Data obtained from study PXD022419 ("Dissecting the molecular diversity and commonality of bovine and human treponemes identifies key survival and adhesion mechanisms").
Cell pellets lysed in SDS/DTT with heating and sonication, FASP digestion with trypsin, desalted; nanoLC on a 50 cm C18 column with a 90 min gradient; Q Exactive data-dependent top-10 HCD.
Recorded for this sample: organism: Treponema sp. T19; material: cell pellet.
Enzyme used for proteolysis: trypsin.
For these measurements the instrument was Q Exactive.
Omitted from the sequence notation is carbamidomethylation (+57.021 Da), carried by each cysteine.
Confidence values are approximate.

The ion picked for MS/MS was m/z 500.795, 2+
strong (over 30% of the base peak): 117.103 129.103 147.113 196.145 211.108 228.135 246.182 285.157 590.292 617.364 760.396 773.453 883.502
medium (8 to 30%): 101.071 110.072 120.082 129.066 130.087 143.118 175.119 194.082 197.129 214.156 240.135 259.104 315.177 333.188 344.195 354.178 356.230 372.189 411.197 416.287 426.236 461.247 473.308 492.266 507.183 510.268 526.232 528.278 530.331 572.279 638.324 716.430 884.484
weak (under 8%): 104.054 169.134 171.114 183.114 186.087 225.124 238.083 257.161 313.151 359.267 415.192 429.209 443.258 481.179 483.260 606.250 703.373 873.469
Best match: VQGVSGGGLVK
Estimated probability: 0.99
Could also be: none in contention
Calculated monoisotopic mass: 999.5713 Da | Bond coverage: 9 of 10 | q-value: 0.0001 | Protein: Nucleoid-associated protein HMPREF9195_01682 (HMPREF9195_01682, A0AA87TEP3) | Precursor neutral mass: 999.575 Da
Peaks accounted for: 101.07: Q immonium, 129.10: y1-H2O, 130.09: y1-NH3, 143.12: internal GL-CO, 147.11: y1, 171.11: internal GL, 186.09: internal QG, 211.11: b2-NH3, 228.14: b2, 246.18: y2, 257.16: a3, 259.10: internal SGGG, 285.16: b3, 359.27: y3, 372.19: internal QGVS, 416.29: y4, 473.31: y5, 510.27: b6-H2O, 528.28: b6, 530.33: y6, 617.36: y7, 716.43: y8, 773.45: y9, 883.50: y10-H2O, 884.48: y10-NH3
Probably co-isolated: QIGLEQASR, charge 2, m/z 501.27; its peaks: 175.12: y1, 333.19: y3, 461.25: y4, 590.29: y5, 703.37: y6, 760.40: y7